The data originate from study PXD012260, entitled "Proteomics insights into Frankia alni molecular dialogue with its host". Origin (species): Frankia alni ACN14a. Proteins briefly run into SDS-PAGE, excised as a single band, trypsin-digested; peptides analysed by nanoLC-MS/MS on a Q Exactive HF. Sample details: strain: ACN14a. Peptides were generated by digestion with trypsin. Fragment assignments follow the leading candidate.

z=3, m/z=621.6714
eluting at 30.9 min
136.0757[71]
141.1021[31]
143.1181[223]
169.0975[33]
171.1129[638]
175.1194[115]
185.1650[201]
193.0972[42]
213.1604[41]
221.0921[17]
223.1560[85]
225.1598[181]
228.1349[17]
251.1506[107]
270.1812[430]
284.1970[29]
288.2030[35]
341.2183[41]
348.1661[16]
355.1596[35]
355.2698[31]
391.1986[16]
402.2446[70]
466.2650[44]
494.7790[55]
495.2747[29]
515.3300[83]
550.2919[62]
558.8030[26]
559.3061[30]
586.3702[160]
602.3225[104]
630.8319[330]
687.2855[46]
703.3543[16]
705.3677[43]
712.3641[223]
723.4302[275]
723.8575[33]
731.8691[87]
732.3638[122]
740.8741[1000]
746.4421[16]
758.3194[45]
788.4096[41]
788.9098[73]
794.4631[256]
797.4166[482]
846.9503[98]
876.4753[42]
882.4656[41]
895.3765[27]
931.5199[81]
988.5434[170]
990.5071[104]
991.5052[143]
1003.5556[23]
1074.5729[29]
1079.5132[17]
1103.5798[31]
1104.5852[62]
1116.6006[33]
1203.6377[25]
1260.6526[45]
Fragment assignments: 175.1194 -> y1; 288.2030 -> y2; 402.2446 -> y3; 515.3300 -> y4; 586.3702 -> y5; 723.4302 -> y6; 794.4631 -> y7; 931.5199 -> y8; 466.2650 -> y8^2; 988.5434 -> y9; 494.7790 -> y9^2; 1116.6006 -> y10; 558.8030 -> y10^2; 1203.6377 -> y11; 602.3225 -> y11^2; 1260.6526 -> y12; 630.8319 -> y12^2; 712.3641 -> y13^2; 740.8741 -> y14^2; 797.4166 -> y15^2; 846.9503 -> y16^2; 882.4656 -> y17^2; 171.1129 -> b2; 270.1812 -> b3; 788.4096 -> b16^2; 550.2919 -> y10-NH3^2; 703.3543 -> y13-H2O^2; 731.8691 -> y14-H2O^2; 732.3638 -> y14-NH3^2; 788.9098 -> y15-NH3^2; 143.1181 -> a2; 185.1650 -> int. VI-CO; 193.0972 -> int. GY-CO; 213.1604 -> int. VI; 221.0921 -> int. GY; 228.1349 -> int. LN; 284.1970 -> int. AVI; 341.2183 -> int. LNL; 391.1986 -> int. IGYG; 136.0757 -> imm. Y; 559.3061 -> y10^2 isotope
Peptide: VAVIGYGSQGHAHALNLR, very strong
Mods: none | Molecular formula: C82H131N27O23 | Theoretical neutral mass: 1861.9911 Da | Share of listed intensity explained: 83% | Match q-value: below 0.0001 | Protein match: Ketol-acid reductoisomerase (NADP(+)) (ilvC, Q0RDI8)